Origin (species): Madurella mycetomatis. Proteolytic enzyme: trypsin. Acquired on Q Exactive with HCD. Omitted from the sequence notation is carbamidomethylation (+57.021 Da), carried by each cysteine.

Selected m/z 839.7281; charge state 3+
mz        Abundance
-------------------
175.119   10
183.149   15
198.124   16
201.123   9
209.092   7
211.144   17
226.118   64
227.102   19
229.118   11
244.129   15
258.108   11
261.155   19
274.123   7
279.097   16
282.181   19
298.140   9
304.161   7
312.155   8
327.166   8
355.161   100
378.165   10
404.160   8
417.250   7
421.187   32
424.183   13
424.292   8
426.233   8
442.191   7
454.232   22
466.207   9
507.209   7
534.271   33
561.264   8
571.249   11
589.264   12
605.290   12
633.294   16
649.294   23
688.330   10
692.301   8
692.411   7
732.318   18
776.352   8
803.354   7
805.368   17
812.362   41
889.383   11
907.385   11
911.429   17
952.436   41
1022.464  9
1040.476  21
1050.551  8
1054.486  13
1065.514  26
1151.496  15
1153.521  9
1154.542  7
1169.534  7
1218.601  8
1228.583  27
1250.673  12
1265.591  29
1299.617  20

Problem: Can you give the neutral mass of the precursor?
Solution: A neutral mass of 2516.162 Da follows from (m/z − 1.00728) × 3.

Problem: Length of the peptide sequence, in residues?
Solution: It contains 21 residues.

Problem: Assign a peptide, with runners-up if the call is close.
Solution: FGFNPEQSFVVPQEVYDLCNK (confidence 99%)

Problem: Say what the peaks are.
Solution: 261.155 (y_2), 421.187 (y_3), 534.271 (y_4), 649.294 (y_5), 812.362 (y_6), 911.429 (y_7), 1040.476 (y_8), 1265.591 (y_10), 633.294 (y_10 2+), 466.207 (b_4), 692.301 (b_6), 907.385 (b_8), 1153.521 (b_10), 244.129 (y_2-NH3), 404.160 (y_3-NH3), 1022.464 (y_8-H2O), 1151.496 (y_9-NH3), 889.383 (b_8-H2O), 355.161 (internal-PEQ), 378.165 (internal-VYD), 442.191 (internal-PEQS), 454.232 (internal-VPQE), 507.209 (internal-EVYD), 589.264 (internal-PEQSF), 688.330 (internal-PEQSFV), 732.318 (internal-PQEVYD)

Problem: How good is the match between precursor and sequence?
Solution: That is an error of -2.3 ppm, since the calculated m/z is 839.7300.

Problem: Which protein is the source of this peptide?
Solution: Transketolase (MMYC01_200365, A0A175WHS9), residues 280 to 300.